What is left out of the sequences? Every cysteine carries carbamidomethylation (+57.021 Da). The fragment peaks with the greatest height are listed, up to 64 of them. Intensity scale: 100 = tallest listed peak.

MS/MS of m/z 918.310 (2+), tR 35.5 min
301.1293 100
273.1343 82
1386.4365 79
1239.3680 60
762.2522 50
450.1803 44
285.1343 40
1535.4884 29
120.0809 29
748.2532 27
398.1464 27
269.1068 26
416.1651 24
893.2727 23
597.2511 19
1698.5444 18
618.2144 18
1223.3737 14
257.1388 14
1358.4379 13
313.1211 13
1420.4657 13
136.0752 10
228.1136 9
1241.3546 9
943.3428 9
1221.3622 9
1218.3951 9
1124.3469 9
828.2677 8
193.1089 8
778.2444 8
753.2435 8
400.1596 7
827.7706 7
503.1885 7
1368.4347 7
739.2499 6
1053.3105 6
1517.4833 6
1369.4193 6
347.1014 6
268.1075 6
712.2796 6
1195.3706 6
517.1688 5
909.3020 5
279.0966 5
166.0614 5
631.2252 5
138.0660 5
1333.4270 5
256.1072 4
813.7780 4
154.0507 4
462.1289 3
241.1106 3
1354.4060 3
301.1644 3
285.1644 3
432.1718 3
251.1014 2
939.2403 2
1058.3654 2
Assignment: HYDSDCDCADFHMY
Confidence in the match: 99%
Alternatives: -
Modifications: only the fixed ones
Molecular formula: C76H98N20O28S3
Calculated mass: 1834.6022 Da
Bond coverage: 13 of 13
Protein match: Gamma-crystallin S (CRYGS, P06504)
Location: 20-33
Organism: Bos taurus
Measured neutral mass: 1834.605 Da
Peptide ends: one end was not made by the enzyme
Residues whose order the peaks leave open: none
Labelled peaks:
mz,ion
120.0809,Imm-F
136.0752,Imm-Y
241.1106,internal HM-CO
251.1014,internal YD-CO
257.1388,internal FH-CO
269.1068,internal HM
273.1343,a2
279.0966,internal YD
285.1343,internal FH
301.1293,b2
313.1211,y2
347.1014,internal DCA
398.1464,b3-H2O
400.1596,internal DFH
432.1718,y3-H2O
450.1803,y3
462.1289,internal DCAD
503.1885,b4
597.2511,y4
618.2144,b5
712.2796,y5
753.2435,b12-H2O++
762.2522,b12++
778.2444,b6
827.7706,b13++
828.2677,b13++ isotope
893.2727,b7
909.3020,prec-H2O++
943.3428,y7
1053.3105,b8
1058.3654,y8
1124.3469,b9
1218.3951,y9
1221.3622,b10-H2O
1239.3680,b10
1333.4270,y10
1358.4379,a11
1368.4347,b11-H2O
1386.4365,b11
1420.4657,y11
1517.4833,y12-H2O
1535.4884,y12
1698.5444,y13

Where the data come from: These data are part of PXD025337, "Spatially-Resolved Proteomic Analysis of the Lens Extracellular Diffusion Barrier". The sample was obtained from Bos taurus. Sample details: material: lens cortex (laser capture microdissected). Proteolysis: trypsin. Mass spectrometer: Q Exactive Plus. Fragmentation method: HCD.